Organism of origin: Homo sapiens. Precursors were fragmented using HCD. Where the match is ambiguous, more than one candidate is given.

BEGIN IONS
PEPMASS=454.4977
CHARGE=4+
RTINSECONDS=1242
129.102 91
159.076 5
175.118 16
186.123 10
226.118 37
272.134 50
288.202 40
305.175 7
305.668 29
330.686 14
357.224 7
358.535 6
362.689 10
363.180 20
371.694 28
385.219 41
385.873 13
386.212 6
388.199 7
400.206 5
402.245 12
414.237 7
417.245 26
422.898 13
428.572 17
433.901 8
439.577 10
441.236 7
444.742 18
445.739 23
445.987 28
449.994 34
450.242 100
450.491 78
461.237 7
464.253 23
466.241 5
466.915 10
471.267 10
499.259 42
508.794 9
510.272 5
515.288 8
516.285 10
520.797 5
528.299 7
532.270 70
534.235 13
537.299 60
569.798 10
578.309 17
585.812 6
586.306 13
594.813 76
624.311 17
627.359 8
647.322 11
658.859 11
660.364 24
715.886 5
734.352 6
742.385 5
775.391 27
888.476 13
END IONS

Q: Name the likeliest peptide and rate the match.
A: RDLNKDGKLDKDEIR 99%

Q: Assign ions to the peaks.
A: y1 +R = 175.118 | y2 +I = 288.202 | y3 +E = 417.245 | y4 +D = 532.270 | y5 +K = 660.364 | y5^2 = 330.686 | y6 +D = 775.391 | y6^2 = 388.199 | y7 +L = 888.476 | y7^2 = 444.742 | y8^2 +K = 508.794 | y9^2 +G = 537.299 | y9^3 = 358.535 | y10^2 +D = 594.813 | y11^2 +K = 658.859 | y11^3 = 439.577 | y12^2 +N = 715.886 | y13^3 +L = 515.288 | b2 +RD = 272.134 | b3 +L = 385.219 | b4 +N = 499.259 | b5 +K = 627.359 | b6 +D = 742.385 | b6^2 = 371.694 | b7^2 +G = 400.206 | b8^2 +K = 464.253 | b9^2 +L = 520.797 | b10^2 +D = 578.309 | b10^3 = 385.873 | b11^3 +K = 428.572 | b12^3 +D = 466.915 | y9-H2O^2 = 528.299 | y10-H2O^2 = 585.812 | y10-NH3^2 = 586.306 | b5-H2O^2 = 305.175 | b5-NH3^2 = 305.668 | b6-H2O^2 = 362.689 | b6-NH3^2 = 363.180 | b10-NH3^2 = 569.798 | a3 = 357.224 | a4 = 471.267 | precursor-H2O^4 = 449.994 | precursor-NH3^4 = 450.242 | int GK = 186.123 | precursor-NH3^4 M+1 = 450.491

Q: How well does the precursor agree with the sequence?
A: The theoretical m/z is 454.4984, which gives an error of -1.6 ppm.

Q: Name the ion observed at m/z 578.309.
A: That's b10^2 at m/z 578.309, in other words the first 10 residues (RDLNKDGKLD), charge 2+.

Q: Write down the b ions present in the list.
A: b2, b3, b4, b5, b6, b7, b8, b9, b10, b11 and b12.